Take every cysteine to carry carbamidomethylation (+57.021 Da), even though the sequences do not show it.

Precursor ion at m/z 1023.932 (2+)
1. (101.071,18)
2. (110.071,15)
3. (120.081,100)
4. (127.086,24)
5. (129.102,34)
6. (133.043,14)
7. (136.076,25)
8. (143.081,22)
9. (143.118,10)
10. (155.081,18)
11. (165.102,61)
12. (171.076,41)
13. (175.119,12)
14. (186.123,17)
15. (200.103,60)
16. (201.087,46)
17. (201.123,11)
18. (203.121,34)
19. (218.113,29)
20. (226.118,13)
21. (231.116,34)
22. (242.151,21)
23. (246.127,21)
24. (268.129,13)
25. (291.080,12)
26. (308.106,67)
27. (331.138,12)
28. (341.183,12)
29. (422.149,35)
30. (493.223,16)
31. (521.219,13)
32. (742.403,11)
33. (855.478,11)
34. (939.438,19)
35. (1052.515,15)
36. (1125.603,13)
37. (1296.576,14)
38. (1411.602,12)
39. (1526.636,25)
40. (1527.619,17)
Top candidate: FCNVDDDELREYCIQA - 99%
Molecular formula: C85H127N23O32S2
Backbone bonds with an ion: 8 of 15
Protein: Cullin-associated NEDD8-dissociated protein 1 (CAND1, Q86VP6)
Residues: 263-278
Taxon: Homo sapiens
Neutral mass: 2045.849 Da
Fragment annotation:
ion	m/z
y2 +QA	218.113
y7	939.438
y8 +L	1052.515
y10 +DE	1296.576
y11 +D	1411.602
y12 +D	1526.636
b2 +FC	308.106
b3 +N	422.149
b4 +V	521.219
y2-H2O	200.103
y2-NH3	201.087
a4	493.223
internal IQ	242.151
imm Q	101.071
imm F	120.081
imm C(cam)	133.043
imm Y	136.076

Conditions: Organism of origin: Homo sapiens. Sample conditions: run type: fraction series; strain: MHCC97H; material: cells; health: hepatocellular carcinoma; method: Q Exactive, data-dependent LC-MS/MS. Fragmentation used: HCD.